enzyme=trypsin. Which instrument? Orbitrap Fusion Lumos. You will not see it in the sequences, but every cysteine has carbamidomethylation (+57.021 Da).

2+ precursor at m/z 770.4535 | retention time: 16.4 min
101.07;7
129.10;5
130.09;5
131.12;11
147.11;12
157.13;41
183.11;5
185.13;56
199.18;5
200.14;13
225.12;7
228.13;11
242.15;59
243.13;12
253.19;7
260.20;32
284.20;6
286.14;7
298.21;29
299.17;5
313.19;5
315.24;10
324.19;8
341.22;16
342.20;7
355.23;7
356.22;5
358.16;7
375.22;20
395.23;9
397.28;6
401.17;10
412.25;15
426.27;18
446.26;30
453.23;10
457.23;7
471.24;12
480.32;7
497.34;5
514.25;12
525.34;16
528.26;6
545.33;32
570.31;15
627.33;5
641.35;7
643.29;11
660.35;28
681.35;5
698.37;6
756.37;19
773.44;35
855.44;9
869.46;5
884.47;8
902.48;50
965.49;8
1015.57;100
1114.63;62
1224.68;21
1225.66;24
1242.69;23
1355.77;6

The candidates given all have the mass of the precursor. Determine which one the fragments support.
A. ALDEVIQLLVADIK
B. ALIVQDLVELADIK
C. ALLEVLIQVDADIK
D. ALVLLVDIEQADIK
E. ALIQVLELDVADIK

Candidate E. For the b and y ions, the match counts are 9 for A, 11 for B, 9 for C, 8 for D and 16 for E.

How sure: secure
Explained peaks: 101.07: imm Q, 129.10: y1-H2O, 130.09: y1-NH3, 147.11: y1, 157.13: a2, 185.13: b2, 200.14: QV-CO internal, 225.12: LE-H2O internal, 228.13: QV internal, 242.15: IQ internal, 243.13: LE internal, 260.20: y2, 286.14: DVA internal, 298.21: b3, 324.19: VLE-H2O internal, 341.22: IQV internal, 342.20: VLE internal, 355.23: LIQ internal, 356.22: LEL internal, 358.16: ELD internal, 375.22: y3, 401.17: DVAD internal, 426.27: b4, 446.26: y4, 457.23: ELDV internal, 471.24: LELD internal, 497.34: a5, 525.34: b5, 545.33: y5, 660.35: y6, 773.44: y7, 884.47: y8-H2O, 902.48: y8, 1015.57: y9, 1114.63: y10, 1224.68: y11-H2O, 1225.66: y11-NH3, 1242.69: y11, 1355.77: y12